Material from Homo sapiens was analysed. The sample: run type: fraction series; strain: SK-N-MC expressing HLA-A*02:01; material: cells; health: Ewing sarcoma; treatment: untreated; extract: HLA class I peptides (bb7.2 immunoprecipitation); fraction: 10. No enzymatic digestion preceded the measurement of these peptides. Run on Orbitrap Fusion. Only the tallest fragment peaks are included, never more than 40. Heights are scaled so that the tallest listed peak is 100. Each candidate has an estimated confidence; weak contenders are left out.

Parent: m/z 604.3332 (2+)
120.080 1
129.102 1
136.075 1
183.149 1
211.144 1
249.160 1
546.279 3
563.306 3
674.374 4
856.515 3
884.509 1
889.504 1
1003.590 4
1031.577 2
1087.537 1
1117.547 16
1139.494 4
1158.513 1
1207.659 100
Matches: {"RQFNKPLFSA": 0.90}
Molecular formula: C56H86N16O14
Monoisotopic mass: 1206.6509 Da
Explained intensity: 78%
Bonds covered: 4 of 9
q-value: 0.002
Organism: Homo sapiens
Measured neutral mass: 1206.652 Da
Assignments: 120.080 -> immonium F | 546.279 -> b4 | 674.374 -> b5 | 856.515 -> a7 | 884.509 -> b7 | 1003.590 -> a8 | 1031.577 -> b8 | 1207.659 -> precursor